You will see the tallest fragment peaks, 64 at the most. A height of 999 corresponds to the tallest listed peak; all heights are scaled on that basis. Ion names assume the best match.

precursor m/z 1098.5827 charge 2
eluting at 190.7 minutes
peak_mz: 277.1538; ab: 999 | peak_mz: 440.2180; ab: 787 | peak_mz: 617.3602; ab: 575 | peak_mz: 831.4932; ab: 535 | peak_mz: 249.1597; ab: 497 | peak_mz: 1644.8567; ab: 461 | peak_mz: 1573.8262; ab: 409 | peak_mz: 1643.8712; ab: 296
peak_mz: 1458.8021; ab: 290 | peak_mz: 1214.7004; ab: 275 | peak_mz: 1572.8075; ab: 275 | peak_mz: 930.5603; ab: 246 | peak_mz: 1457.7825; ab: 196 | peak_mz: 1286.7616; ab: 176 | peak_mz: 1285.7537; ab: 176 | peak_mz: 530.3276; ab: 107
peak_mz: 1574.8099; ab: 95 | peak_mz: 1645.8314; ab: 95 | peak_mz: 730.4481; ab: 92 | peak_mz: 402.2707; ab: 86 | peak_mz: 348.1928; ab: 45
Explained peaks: y4 = 402.27, y6 +GA = 530.33, y7 +S = 617.36, y8 +I = 730.45, y9 +T = 831.49, y10 +V = 930.56, y13 +GNL = 1214.70, y14 +A = 1285.75, y16 +GD = 1457.78, y17 +D = 1572.81, y18 +A = 1643.87, b2 +LY = 277.15, b3 +Y = 440.22, a2 = 249.16, internal YLA = 348.19, y14 isotope = 1286.76
Call: LYYLADGDAGNLVTISGAGVVK (99%)
Mods: none
Chemical formula: C99H158N24O32
Precursor mass error: +1.6 ppm
Bond coverage: 13 of 21
Source protein: Iron ABC transporter, periplasmic iron-binding protein (PP_4881, Q88DE5)
Position in protein: 241-262
Precursor neutral mass: 2195.151 Da

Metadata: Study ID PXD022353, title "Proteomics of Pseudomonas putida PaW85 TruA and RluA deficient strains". Sample source (organism): Pseudomonas putida KT2440. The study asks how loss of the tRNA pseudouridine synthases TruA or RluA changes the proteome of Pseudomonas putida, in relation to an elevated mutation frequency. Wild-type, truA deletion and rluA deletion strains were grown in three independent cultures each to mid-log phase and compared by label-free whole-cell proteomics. enzyme=trypsin. Mass spectrometer used: LTQ Orbitrap XL.